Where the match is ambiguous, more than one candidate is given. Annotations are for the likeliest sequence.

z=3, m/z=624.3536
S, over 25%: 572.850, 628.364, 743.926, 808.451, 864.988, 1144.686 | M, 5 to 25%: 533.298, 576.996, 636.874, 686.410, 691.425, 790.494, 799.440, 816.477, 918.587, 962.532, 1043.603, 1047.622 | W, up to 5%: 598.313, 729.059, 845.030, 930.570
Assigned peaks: {"691.425": "y_5", "790.494": "y_6 +V", "918.587": "y_7 +K", "1047.622": "y_8 +E", "1144.686": "y_9 +P", "572.850": "y_9²⁺", "636.874": "y_10²⁺ +Q", "686.410": "y_11²⁺ +V", "743.926": "y_12²⁺ +D", "808.451": "y_13²⁺ +E", "864.988": "y_14²⁺ +I", "576.996": "y_14³⁺", "628.364": "y_10-NH3²⁺", "799.440": "y_13-H2O²⁺"}
Suggested sequence: AAIEDVQPEKVKFQLR [almost certain]
Cleavages seen: 10 of 15
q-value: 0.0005
Neutral mass: 1870.039 Da
Order not shown by the fragments: K12-R16

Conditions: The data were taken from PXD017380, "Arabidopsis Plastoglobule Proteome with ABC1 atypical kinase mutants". Biological source: Arabidopsis thaliana. Sample details: strain: Col-0; time: 2.5 weeks growth; medium: soil, 16 hour photoperiod. Protease for the digest: trypsin. Instrument: Q Exactive.